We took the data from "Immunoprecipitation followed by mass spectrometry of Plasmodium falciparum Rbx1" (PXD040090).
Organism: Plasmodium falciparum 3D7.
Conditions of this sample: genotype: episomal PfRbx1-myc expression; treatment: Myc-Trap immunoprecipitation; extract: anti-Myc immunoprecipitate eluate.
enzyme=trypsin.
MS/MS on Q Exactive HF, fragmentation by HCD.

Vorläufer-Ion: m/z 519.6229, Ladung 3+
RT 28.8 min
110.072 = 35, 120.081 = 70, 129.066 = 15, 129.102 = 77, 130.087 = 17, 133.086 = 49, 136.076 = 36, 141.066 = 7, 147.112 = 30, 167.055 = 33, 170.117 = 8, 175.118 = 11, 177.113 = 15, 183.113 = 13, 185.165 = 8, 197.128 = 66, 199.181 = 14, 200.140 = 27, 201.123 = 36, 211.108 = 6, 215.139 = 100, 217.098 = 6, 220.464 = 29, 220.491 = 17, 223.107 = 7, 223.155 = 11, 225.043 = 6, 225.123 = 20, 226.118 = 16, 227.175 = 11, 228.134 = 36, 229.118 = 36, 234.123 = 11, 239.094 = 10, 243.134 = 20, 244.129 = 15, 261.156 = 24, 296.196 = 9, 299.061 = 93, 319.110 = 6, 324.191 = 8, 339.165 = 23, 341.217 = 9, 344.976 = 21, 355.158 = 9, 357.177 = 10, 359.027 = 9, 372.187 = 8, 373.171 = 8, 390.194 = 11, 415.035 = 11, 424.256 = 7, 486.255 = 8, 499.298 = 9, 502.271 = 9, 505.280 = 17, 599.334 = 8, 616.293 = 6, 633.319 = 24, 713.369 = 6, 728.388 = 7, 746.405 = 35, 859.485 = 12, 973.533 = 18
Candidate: ELVEINILDKENK
P(correct): 99%
Also possible: none in contention
Formula: C68H117N17O24
Monoisotopic mass: 1555.8457 Da
Share of listed intensity explained: 37%
Protein's organism: Plasmodium falciparum
Precursor neutral mass: 1555.847 Da
Stretches of unproven order: E1-L2, V3-I5, D9-K10
Assigned peaks: 129.102 (y1-H2O+) | 130.087 (y1-NH3+) | 147.112 (y1+) | 215.139 (a2+) | 225.123 (b2-H2O+) | 243.134 (b2+) | 244.129 (y2-NH3+) | 261.156 (y2+) | 324.191 (b3-H2O+) | 339.165 (int. EIN-H2O) | 341.217 (int. INI) | 357.177 (int. EIN) | 372.187 (y3-H2O+) | 373.171 (y3-NH3+) | 390.194 (y3+) | 486.255 (int. LDKE) | 599.334 (y10-H2O++) | 616.293 (y5-NH3+) | 633.319 (y5+) | 728.388 (y6-H2O+) | 746.405 (y6+) | 859.485 (y7+) | 973.533 (y8+)